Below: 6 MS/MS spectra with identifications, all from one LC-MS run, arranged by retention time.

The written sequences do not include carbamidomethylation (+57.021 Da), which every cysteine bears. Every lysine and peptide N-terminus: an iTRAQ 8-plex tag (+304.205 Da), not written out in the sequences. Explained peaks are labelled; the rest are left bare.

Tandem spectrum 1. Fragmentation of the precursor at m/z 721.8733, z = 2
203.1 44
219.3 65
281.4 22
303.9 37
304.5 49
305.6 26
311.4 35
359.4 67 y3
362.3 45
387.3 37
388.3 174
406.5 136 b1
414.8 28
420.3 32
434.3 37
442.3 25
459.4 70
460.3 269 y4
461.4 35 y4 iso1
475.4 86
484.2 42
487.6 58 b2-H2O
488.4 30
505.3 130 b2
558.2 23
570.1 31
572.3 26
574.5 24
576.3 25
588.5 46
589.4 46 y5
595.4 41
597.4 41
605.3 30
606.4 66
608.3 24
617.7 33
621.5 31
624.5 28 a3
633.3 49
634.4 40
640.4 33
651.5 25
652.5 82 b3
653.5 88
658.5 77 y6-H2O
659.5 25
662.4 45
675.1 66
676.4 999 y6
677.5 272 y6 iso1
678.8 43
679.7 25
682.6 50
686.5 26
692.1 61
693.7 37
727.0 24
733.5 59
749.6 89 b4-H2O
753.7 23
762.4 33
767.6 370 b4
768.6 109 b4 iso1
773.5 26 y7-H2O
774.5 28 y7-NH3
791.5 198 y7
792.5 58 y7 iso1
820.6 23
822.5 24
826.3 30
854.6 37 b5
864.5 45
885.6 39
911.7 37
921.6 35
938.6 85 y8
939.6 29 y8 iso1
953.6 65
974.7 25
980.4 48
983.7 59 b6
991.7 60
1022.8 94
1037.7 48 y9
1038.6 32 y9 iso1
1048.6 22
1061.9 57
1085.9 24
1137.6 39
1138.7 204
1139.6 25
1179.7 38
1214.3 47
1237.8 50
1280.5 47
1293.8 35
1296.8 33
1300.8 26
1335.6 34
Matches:
1. TVFN[+0.9840]SETPSR - high, 99%
Neutral mass: 1441.732 Da

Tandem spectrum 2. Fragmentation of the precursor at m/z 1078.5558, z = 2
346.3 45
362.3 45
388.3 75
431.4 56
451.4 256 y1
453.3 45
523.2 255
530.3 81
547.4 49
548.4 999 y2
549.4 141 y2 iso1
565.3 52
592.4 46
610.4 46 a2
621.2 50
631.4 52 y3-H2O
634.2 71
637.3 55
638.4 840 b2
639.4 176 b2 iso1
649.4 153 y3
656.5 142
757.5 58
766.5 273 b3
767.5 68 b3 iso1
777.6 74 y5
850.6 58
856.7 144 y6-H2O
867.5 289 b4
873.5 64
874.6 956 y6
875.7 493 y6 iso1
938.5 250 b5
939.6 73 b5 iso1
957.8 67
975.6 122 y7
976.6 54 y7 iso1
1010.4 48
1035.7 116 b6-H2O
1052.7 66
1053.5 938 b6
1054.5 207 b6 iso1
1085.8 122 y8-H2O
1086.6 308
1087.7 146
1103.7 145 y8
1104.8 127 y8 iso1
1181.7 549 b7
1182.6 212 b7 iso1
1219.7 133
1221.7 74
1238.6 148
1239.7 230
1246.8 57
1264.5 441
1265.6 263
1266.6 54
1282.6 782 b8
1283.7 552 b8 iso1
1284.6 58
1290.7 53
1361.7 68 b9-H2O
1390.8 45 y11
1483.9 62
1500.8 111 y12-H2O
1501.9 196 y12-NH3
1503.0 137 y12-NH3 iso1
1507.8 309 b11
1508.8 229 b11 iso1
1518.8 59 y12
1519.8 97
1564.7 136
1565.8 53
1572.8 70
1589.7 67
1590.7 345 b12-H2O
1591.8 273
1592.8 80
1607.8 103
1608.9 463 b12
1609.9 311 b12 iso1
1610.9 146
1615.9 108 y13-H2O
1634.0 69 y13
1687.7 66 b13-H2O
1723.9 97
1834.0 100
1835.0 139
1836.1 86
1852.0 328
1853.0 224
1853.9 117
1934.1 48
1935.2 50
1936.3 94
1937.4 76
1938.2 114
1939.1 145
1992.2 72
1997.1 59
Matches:
1. W[+31.9898]DQTADQTPGATPK - fairly high, 90%
Neutral mass: 2155.097 Da

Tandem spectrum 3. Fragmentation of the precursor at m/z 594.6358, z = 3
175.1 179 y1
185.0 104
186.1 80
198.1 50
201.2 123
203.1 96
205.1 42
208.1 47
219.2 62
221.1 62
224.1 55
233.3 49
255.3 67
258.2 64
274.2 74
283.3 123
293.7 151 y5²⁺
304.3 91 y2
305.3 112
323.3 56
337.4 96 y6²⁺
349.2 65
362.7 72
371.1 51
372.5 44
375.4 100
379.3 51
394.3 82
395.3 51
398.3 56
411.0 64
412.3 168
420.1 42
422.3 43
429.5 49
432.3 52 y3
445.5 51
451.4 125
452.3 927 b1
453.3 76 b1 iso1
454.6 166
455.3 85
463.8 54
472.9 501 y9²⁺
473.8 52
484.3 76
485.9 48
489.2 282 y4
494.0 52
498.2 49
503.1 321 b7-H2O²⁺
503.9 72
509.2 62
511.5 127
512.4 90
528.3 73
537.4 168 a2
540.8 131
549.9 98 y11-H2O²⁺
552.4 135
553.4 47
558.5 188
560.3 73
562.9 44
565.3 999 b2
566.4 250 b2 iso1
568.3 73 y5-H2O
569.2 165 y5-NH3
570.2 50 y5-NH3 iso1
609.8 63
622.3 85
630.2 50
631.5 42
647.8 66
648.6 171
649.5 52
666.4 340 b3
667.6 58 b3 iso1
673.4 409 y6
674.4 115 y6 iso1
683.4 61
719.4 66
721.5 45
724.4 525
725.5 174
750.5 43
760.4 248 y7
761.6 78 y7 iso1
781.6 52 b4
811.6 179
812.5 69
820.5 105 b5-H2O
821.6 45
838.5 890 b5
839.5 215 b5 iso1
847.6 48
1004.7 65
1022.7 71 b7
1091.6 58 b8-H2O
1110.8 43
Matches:
1. FLTN[+0.9840]GPSSSPGQER - fairly high, 95%
Neutral mass: 1780.886 Da

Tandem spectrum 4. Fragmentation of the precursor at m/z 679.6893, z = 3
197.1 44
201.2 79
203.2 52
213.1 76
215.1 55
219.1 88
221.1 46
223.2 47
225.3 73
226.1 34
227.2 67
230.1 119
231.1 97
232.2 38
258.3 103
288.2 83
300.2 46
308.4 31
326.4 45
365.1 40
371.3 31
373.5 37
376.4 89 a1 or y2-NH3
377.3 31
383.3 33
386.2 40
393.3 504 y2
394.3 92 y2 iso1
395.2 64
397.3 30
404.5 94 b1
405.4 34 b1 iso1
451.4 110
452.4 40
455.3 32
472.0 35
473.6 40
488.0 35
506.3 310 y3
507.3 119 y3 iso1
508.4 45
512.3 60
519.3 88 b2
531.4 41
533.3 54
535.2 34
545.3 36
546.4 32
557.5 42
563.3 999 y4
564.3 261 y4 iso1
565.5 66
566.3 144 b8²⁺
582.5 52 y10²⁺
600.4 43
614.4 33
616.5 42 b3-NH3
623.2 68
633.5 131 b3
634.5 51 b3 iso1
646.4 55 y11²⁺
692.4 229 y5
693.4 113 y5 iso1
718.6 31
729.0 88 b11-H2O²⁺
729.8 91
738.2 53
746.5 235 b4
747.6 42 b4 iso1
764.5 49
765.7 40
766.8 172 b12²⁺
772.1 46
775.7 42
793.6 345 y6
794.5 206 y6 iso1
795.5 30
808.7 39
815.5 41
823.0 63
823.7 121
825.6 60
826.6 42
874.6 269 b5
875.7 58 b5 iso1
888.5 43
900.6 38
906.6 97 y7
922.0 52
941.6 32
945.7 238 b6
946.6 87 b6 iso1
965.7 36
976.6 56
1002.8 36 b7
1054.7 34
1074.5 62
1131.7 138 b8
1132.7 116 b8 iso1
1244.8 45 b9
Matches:
1. VDNIQAGELTEGIW[+31.9898]R - fairly high, 90%
Neutral mass: 2036.046 Da

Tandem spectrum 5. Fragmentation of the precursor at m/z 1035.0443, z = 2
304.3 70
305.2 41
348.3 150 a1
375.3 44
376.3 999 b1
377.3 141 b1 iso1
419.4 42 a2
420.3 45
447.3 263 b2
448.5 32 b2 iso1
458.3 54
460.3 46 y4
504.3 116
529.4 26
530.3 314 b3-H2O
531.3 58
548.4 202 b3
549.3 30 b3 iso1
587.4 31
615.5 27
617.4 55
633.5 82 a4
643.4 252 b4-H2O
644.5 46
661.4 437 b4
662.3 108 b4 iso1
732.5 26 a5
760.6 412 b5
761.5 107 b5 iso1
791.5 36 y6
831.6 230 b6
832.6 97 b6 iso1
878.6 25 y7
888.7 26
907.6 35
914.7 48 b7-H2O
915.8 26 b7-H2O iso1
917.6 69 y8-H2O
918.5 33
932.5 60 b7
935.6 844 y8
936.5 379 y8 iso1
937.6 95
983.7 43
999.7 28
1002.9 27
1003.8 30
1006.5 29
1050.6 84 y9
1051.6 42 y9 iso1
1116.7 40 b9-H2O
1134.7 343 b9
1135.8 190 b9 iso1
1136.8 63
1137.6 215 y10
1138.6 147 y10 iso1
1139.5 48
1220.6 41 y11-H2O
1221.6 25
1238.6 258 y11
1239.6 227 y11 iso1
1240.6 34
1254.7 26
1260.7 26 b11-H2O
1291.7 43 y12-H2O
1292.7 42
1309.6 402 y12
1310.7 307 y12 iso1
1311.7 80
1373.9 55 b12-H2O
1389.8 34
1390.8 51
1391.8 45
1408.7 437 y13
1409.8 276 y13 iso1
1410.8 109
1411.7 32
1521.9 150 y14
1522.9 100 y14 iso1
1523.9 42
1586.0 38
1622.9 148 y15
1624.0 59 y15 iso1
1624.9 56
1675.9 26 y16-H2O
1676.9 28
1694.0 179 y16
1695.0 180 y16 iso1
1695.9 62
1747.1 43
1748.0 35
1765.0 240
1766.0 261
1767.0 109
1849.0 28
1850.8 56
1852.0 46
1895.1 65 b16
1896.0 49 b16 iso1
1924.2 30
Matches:
1. AATIVATSDGSLW[+31.9898]GLDR - fairly high, 90%
Neutral mass: 2068.074 Da

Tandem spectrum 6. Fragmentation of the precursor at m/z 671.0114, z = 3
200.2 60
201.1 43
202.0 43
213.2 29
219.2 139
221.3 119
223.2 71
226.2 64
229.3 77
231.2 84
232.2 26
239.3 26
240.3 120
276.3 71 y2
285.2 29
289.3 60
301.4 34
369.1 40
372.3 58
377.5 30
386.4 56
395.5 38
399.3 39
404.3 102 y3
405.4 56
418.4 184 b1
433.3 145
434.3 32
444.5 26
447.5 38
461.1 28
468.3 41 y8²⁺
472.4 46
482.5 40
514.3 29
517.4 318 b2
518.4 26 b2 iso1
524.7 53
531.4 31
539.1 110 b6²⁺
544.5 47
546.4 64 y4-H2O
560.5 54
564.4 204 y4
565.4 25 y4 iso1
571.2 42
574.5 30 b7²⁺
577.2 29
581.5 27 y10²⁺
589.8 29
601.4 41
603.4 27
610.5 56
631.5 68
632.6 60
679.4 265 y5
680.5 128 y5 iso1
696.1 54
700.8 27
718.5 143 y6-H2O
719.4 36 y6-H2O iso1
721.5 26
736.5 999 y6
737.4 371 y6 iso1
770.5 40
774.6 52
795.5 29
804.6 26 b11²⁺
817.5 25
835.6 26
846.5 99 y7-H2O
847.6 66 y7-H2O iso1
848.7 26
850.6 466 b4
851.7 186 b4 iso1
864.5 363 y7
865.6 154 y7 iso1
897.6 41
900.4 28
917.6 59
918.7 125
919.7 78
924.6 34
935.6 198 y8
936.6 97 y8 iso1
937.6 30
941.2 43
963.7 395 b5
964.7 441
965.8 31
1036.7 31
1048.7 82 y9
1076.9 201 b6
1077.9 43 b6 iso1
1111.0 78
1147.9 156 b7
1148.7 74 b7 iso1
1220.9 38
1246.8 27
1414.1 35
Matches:
1. LVDW[+31.9898]LLAQGDCQTR - fairly high, 90%
Neutral mass: 2010.012 Da

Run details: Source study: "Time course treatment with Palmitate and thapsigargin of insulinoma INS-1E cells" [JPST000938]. Taxonomy: Rattus rattus. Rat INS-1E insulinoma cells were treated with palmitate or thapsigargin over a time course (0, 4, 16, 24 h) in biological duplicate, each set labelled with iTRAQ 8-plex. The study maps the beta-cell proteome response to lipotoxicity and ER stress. Digestion: trypsin. Note that the data were acquired on LTQ Orbitrap Velos with CID fragmentation. Fragment masses are of low resolution, good to about 0.5 m/z.